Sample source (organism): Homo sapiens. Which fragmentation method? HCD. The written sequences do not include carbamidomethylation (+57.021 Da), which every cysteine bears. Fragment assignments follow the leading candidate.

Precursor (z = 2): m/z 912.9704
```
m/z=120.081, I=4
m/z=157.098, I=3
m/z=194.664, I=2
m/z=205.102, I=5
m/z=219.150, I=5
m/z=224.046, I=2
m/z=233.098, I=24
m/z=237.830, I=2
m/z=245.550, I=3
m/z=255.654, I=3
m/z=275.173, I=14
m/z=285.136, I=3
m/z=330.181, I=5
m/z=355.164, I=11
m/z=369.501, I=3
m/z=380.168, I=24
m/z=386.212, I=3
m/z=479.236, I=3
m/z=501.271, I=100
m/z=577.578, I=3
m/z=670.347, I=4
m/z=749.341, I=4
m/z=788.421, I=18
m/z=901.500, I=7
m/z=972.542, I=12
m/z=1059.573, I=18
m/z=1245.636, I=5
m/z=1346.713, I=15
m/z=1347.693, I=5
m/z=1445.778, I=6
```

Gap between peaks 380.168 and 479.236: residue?
The interval measures 99.068 and matches valine (V), residue mass 99.068.

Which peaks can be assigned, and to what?
275.173,y2 +QK
501.271,y4 +PE
788.421,y7 +SSI
901.500,y8 +L
972.542,y9 +A
1059.573,y10 +S
1346.713,y12 +TW
1445.778,y13 +V
233.098,b2 +TM
380.168,b3 +F
479.236,b4 +V
386.212,y3-H2O
205.102,a2
355.164,int. PEQ
120.081,immonium F

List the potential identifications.
TMFVTWSALSSIPEQK, 99%